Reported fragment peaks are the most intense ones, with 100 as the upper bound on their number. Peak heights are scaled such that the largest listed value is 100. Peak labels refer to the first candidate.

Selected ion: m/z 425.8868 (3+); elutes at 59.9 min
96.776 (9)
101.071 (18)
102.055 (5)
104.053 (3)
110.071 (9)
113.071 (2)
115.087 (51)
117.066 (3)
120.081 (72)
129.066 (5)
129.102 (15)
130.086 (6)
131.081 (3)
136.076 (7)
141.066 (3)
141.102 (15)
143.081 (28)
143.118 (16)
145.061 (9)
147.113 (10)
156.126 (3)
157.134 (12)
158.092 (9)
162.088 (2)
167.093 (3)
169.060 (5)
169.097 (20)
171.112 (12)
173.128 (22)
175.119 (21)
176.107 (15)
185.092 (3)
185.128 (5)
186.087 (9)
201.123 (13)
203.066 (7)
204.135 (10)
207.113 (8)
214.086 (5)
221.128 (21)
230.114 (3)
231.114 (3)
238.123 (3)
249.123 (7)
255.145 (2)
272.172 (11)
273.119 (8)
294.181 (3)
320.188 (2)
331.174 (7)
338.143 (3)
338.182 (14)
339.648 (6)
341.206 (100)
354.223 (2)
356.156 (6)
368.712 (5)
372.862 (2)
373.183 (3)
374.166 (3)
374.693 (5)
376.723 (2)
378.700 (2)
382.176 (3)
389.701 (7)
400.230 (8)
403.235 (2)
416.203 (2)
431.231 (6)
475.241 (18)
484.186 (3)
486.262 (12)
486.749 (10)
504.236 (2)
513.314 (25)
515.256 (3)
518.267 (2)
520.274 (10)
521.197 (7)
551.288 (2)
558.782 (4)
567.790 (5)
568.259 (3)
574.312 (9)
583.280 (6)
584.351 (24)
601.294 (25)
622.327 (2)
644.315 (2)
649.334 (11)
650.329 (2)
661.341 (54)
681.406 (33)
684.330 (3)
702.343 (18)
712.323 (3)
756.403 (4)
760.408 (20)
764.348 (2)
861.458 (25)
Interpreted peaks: y1 = 175.119 | y2 = 338.182 | y3 = 475.241 | y3++ = 238.123 | y4 = 574.312 | y5 = 661.341 | y5++ = 331.174 | y6 = 760.408 | y7 = 861.458 | y7++ = 431.231 | b2 = 143.081 | b3 = 230.114 | b8 = 702.343 | y1-NH3 = 158.092 | y5-NH3 = 644.315 | y8-NH3++ = 486.749 | y9-NH3++ = 515.256 | b8-H2O = 684.330 | a2 = 115.087 | internal-SGQ = 273.119 | internal-SGQT = 374.166 | Q immonium = 101.071 | H immonium = 110.071 | Y immonium = 136.076
Rank 1: AASGQTVSVHYR (0.99)
Modifications: none
Matched intensity: 32%
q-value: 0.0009
Neutral mass: 1274.639 Da
Specificity: one end was not made by the enzyme
Order not shown by the fragments: G4-Q5

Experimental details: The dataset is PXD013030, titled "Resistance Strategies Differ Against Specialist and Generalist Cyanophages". Sample details: organism: Synechococcus; treatment: cyanophage infection. Digest: trypsin. Spectra were recorded on Q Exactive using HCD fragmentation.